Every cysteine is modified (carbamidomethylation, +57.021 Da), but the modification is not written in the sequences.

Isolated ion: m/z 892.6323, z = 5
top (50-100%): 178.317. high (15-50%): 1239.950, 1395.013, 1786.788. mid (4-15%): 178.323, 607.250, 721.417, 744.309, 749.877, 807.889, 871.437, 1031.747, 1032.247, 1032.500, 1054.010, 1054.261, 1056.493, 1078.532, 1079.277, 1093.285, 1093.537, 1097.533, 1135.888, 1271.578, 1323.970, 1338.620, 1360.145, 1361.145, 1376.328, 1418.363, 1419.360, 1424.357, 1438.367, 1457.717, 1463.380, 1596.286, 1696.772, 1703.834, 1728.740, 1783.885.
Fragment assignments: 607.250 [c5] | 744.309 [c6] | 749.877 [c13++] | 871.437 [c15++] | 1056.493 [c9] | 1097.533 [z30+++] | 1271.578 [c11] | 1360.145 [z25++]
First choice: TCNVDHKPSNTKVDKRVESKYGPPCPSCPAPEFLGGPSVF
ID confidence: 0.60
Not ruled out: none
Observed mass: 4458.125 Da

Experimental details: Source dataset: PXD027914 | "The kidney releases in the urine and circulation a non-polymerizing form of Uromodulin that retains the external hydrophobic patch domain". Species of origin: Homo sapiens. enzyme=chymotrypsin. Fragmentation mode: EThcD.